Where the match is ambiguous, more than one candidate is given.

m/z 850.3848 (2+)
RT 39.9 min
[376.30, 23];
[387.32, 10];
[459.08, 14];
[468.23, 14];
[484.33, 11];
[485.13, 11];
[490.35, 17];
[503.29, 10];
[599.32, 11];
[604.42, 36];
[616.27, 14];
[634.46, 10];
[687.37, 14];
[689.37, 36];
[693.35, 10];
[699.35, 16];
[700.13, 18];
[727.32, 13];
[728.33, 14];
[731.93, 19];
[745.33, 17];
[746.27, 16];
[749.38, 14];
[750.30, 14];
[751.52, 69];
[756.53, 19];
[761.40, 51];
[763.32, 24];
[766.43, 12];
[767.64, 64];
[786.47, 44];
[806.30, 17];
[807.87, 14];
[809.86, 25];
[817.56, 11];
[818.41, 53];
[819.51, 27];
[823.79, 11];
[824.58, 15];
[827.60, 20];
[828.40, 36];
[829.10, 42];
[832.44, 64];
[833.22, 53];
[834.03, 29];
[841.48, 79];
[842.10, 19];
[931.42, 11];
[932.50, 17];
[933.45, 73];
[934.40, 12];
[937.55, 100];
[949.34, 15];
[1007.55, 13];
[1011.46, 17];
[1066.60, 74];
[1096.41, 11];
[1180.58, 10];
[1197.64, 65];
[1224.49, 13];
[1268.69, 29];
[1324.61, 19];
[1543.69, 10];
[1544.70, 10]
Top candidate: STNEAMEWM[+15.9949]NNK[+229.1629]
Confidence: confident
Alternatives: none close
Chemical formula: C67[13C]4H111N18[15N]O25S2
Monoisotopic mass: 1698.7544 Da
Precursor mass error: +0.4 ppm
Intensity explained: 42%
Backbone bonds with an ion: 10 of 11
Source protein: Heat shock 70 kDa protein 4 (HSPA4, P34932)
Location: 737-748
Observed mass: 1698.755 Da
Order not fixed by the main ion series: S1-T2
Fragment ions: 376.30 y1 +K[+229.1629], 490.35 y2 +N, 604.42 y3 +N, 751.52 y4 +M[+15.9949], 937.55 y5 +W, 1066.60 y6 +E, 1197.64 y7 +M, 599.32 y7^2, 1268.69 y8 +A, 699.35 y9^2 +E, 756.53 y10^2 +N, 503.29 b5, 634.46 b6 +M, 763.32 b7 +E, 949.34 b8 +W, 1096.41 b9 +M[+15.9949], 1324.61 b11 +NN, 1180.58 y7-17, 616.27 b6-18, 745.33 b7-18, 931.42 b8-18, 932.50 b8-17, 841.48 parent-18^2

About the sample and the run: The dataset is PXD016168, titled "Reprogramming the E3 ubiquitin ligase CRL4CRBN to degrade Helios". Sample: Homo sapiens. Protease used: trypsin. The instrument was Orbitrap Fusion Lumos, and the fragmentation method was CID. MS2 resolution: low (0.5 m/z tolerance).